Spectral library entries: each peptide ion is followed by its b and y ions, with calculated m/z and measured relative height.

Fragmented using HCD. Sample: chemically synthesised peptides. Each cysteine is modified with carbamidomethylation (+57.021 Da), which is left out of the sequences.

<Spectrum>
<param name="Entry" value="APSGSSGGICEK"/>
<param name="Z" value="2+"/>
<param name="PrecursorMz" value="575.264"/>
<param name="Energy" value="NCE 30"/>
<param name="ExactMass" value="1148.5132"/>
<m_z>539.745 981.431 169.097 894.399 750.345 837.377 256.129 313.151 400.183 1078.483 419.192 491.219</m_z>
<rel_int>100 47 17 16 12 11 5 5 4 3 2 1</rel_int>
<ion>"y11^2+" "y10" "b2" "y9" "y7" "y8" "b3" "b4" "b5" "y11" "y8^2+" "y10^2+"</ion>
</Spectrum>

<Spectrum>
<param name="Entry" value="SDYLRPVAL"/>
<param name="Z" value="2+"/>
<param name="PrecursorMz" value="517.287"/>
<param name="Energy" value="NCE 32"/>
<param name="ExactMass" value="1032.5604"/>
<m_z>831.509 668.445 555.361 132.102 902.473 203.066 203.139 635.315 366.130 399.260 946.536 366.687 451.740 318.161 302.207 416.222 732.367</m_z>
<rel_int>100 82 57 44 36 33 31 25 15 13 11 7 4 3 2 2 2</rel_int>
<ion>"y7" "y6" "y5" "y1" "b8" "b2" "y2" "b5" "b3" "y4" "y8" "b6^2+" "b8^2+" "b5^2+" "y3" "b7^2+" "b6"</ion>
</Spectrum>

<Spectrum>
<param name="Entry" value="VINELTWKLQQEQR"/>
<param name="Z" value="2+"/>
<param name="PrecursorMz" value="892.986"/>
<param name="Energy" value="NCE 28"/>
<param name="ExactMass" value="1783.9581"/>
<m_z>801.421 1216.643 786.910 929.516 1115.596 456.245 688.337 303.178 560.279 327.203 843.452 1097.635 1329.727</m_z>
<rel_int>100 100 80 80 80 60 60 40 40 20 20 20 20</rel_int>
<ion>"y6" "y9" "y12^2+" "y7" "y8" "b4" "y5" "y2" "y4" "b3" "y13^2+" "b9" "y10"</ion>
</Spectrum>

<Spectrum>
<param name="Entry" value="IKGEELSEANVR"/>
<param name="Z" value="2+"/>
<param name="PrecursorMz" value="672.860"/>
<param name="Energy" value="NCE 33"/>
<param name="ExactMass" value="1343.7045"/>
<m_z>1103.533 616.318 675.342 917.469 788.426 242.186 459.267 1046.511 175.119 588.310 557.293 670.377 299.208 388.230 428.250 1231.628 274.187</m_z>
<rel_int>100 65 23 20 19 13 9 9 6 6 4 3 2 2 2 2 1</rel_int>
<ion>"y10" "y11^2+" "y6" "y8" "y7" "b2" "y4" "y9" "y1" "y5" "b5" "b6" "b3" "y3" "b4" "y11" "y2"</ion>
</Spectrum>

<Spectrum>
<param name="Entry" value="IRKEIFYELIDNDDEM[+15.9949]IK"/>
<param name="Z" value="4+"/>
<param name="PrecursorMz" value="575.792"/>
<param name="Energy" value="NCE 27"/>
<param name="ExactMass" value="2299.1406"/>
<m_z>596.840 710.895 540.298 651.302 653.382 536.275 766.329 147.113 407.232 995.399 767.917 880.372 640.414 260.197 440.689 475.777 1079.588 550.623 787.482 825.430 1192.672 270.192 326.155 383.668 498.203 527.330 950.546 394.245 882.944</m_z>
<rel_int>100 30 29 29 23 19 16 10 9 9 7 7 6 5 4 4 4 3 3 3 3 2 2 2 2 2 2 1 1</rel_int>
<ion>"b9^2+" "b11^2+" "b8^2+" "y5" "b10^2+" "y4" "y6" "y1" "y3" "y8" "b12^2+" "y7" "b5" "y2" "y7^2+" "b7^2+" "b8" "b13^3+" "b6" "b13^2+" "b9" "b2" "y5^2+" "y6^2+" "y8^2+" "b4" "b7" "b6^2+" "b14^2+"</ion>
</Spectrum>

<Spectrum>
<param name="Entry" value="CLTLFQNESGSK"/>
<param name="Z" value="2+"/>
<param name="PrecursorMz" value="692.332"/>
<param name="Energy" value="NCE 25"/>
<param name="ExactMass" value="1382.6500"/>
<m_z>1110.543 896.411 274.122 375.170 1009.495 749.342 621.284 378.198 488.254 291.166 507.241 635.322 448.709 555.775 1093.498 147.113 234.145 1223.627 612.317 763.381 1006.466 505.251</m_z>
<rel_int>100 93 71 61 46 42 24 13 10 7 6 6 5 5 4 3 3 3 2 2 2 1</rel_int>
<ion>"y10" "y8" "b2" "b3" "y9" "y7" "y6" "y4" "b4" "y3" "y5" "b5" "y8^2+" "y10^2+" "b9" "y1" "y2" "y11" "y11^2+" "b6" "b8" "y9^2+"</ion>
</Spectrum>

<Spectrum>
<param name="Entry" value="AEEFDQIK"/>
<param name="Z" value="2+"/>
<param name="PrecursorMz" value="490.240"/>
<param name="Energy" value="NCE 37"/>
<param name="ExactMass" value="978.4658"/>
<m_z>201.087 503.282 650.351 779.393 260.197 147.113 388.255 325.679 330.130 908.436</m_z>
<rel_int>100 55 53 49 43 35 22 6 6 4</rel_int>
<ion>"b2" "y4" "y5" "y6" "y2" "y1" "y3" "y5^2+" "b3" "y7"</ion>
</Spectrum>

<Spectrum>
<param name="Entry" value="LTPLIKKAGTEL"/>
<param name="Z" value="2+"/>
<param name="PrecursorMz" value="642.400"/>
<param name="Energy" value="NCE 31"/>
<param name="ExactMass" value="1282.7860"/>
<m_z>535.334 1069.662 585.858 859.525 215.139 746.441 486.808 618.346 425.276 576.853 972.609</m_z>
<rel_int>100 12 9 8 7 7 3 3 2 2 2</rel_int>
<ion>"y10^2+" "y10" "y11^2+" "y8" "b2" "y7" "y9^2+" "y6" "b4" "b11^2+" "y9"</ion>
</Spectrum>

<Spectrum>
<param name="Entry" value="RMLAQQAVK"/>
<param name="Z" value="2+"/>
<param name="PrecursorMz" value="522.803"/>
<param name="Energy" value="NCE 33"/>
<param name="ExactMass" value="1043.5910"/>
<m_z>799.424 600.329 728.387 147.113 300.668 898.493 472.270 364.697 246.181 400.216 401.233 317.218 888.497 445.277 644.373 236.639 288.149 573.336 757.457</m_z>
<rel_int>100 70 66 58 40 40 38 37 29 25 15 12 5 4 4 3 3 3 3</rel_int>
<ion>"b7" "b5" "b6" "y1" "b5^2+" "b8" "b4" "b6^2+" "y2" "b7^2+" "b3" "y3" "y8" "y4" "y6" "b4^2+" "b2" "y5" "y7"</ion>
</Spectrum>

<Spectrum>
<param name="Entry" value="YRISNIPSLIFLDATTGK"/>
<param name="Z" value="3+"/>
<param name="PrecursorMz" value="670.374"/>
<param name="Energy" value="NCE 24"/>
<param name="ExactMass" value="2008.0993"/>
<m_z>852.446 747.415 705.378 1044.584 631.853 592.294 965.530 522.795 579.338 634.331 1157.668 652.872 931.500 466.253 477.267 1262.699 305.182 426.727 374.211 483.269 147.113 422.737 406.230 709.414 1078.614 1165.646</m_z>
<rel_int>100 61 50 47 41 35 27 26 25 20 16 13 12 10 10 10 8 8 7 7 6 6 5 5 5 4</rel_int>
<ion>"y8" "b6" "y7" "b9" "y12^2+" "y6" "y9" "b9^2+" "b10^2+" "b5" "b10" "b11^2+" "b8" "b8^2+" "y5" "y12" "y3" "y8^2+" "b6^2+" "y9^2+" "y1" "b7^2+" "y4" "b12^2+" "y10" "y11"</ion>
</Spectrum>

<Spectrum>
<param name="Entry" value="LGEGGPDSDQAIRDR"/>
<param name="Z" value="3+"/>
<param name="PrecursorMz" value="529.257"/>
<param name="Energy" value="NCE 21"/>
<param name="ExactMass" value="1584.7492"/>
<m_z>736.840 643.808 708.329 586.786 615.297 171.113 300.155 480.746</m_z>
<rel_int>100 86 55 27 27 23 14 9</rel_int>
<ion>"y14^2+" "y12^2+" "y13^2+" "y10^2+" "y11^2+" "b2" "b3" "y8^2+"</ion>
</Spectrum>

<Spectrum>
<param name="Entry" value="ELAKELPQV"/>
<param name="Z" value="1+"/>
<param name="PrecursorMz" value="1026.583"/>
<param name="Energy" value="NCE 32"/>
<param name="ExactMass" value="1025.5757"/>
<m_z>684.393 571.309 343.198 442.266 243.134 456.282 314.171 713.419 909.504 781.445 246.145 784.456</m_z>
<rel_int>100 71 48 32 15 15 11 9 7 5 4 4</rel_int>
<ion>"b6" "b5" "y3" "b4" "b2" "y4" "b3" "y6" "b8" "b7" "y2" "y7"</ion>
</Spectrum>

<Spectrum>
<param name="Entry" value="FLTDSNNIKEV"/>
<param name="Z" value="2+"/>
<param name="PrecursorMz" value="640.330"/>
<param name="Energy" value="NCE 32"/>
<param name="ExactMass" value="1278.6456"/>
<m_z>1019.500 261.160 375.224 803.426 918.453 488.308 1132.584 362.207 602.351 716.394 118.086 247.129 792.352 905.436 477.234 564.266 581.791 1162.574 566.796 678.309</m_z>
<rel_int>100 71 64 27 26 12 11 10 8 7 6 6 5 4 3 3 2 2 1 1</rel_int>
<ion>"y9" "b2" "y3" "y7" "y8" "y4" "y10" "b3" "y5" "y6" "y1" "y2" "b7" "b8" "b4" "b5" "b10^2+" "b10" "y10^2+" "b6"</ion>
</Spectrum>

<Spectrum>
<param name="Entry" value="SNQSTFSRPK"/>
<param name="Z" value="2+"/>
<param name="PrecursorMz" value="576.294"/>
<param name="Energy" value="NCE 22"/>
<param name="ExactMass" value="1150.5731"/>
<m_z>475.756 822.447 735.415 908.422 634.367 244.166 417.173 532.778 330.141 950.505 202.082 487.299 400.267</m_z>
<rel_int>100 94 67 60 52 48 33 32 31 27 23 23 15</rel_int>
<ion>"y8^2+" "y7" "y6" "b8" "y5" "y2" "b4" "y9^2+" "b3" "y8" "b2" "y4" "y3"</ion>
</Spectrum>